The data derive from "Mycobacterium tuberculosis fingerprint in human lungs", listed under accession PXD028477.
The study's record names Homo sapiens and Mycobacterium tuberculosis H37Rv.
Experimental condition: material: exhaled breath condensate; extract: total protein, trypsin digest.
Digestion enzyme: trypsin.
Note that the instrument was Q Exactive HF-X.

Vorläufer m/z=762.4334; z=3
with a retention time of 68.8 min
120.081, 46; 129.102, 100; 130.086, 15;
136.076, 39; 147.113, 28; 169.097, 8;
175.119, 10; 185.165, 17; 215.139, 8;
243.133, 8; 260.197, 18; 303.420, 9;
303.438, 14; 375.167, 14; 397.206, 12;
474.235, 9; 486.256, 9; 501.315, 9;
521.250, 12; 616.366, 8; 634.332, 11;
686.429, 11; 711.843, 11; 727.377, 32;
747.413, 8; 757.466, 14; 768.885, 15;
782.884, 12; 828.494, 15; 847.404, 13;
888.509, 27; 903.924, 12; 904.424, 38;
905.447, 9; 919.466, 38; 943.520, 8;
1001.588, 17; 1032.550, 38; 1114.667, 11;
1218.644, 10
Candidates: {"DLKELVFYYLIMAK[+57.0215]GGIVR": "about even, 40%"}
Fragment ions:
120.08: imm(F)
136.08: imm(Y)
175.12: y1
486.26: b4
501.32: y5
634.33: b10-NH3^2
686.43: y6
757.47: y7
888.51: y8
1001.59: y9
1114.67: y10